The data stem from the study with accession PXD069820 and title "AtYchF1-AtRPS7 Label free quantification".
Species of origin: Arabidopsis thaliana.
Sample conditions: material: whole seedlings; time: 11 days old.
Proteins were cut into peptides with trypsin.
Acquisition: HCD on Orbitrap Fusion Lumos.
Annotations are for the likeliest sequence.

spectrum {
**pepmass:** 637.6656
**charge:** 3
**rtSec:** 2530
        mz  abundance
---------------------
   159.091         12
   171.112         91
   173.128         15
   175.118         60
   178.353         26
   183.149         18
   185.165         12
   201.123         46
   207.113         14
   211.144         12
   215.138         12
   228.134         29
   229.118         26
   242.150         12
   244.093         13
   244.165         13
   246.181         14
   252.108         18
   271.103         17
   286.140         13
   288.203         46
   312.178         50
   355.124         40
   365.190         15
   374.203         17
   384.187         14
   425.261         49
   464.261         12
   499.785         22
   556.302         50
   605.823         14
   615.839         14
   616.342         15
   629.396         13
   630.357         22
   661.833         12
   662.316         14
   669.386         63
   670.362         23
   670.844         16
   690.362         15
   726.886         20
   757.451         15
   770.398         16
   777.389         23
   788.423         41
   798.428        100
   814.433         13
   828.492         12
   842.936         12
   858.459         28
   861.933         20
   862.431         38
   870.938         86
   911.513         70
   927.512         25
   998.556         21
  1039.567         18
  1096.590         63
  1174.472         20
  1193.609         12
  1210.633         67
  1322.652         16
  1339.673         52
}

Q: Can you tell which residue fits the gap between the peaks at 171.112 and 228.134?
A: The gap comes to 57.022. The residue that fits is glycine (G), residue mass 57.021.

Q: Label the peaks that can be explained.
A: 175.118 y1, 312.178 y2, 425.261 y3, 556.302 y4, 669.386 y5, 798.428 y6, 911.513 y7, 1039.567 y8, 1096.590 y9, 1210.633 y10, 605.823 y10^2, 1339.673 y11, 726.886 y12^2, 770.398 y13^2, 870.938 y16^2, 171.112 b2, 228.134 b3, 1193.609 y10-NH3, 1322.652 y11-NH3, 661.833 y11-NH3^2, 861.933 y16-H2O^2, 862.431 y16-NH3^2, 173.128 int(SL-CO), 201.123 int(SL), 242.150 int(QI), 244.093 int(EN)

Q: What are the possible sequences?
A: AVGGSSLENGQIELMLHR (prob. 99%)

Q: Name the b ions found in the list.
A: b2 and b3.

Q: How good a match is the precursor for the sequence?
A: The error is +3.6 ppm relative to the theoretical m/z of 637.6633.

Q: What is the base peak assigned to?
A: m/z 798.428 corresponds to y6, i.e. the last 6 residues (ELMLHR), charge 1+.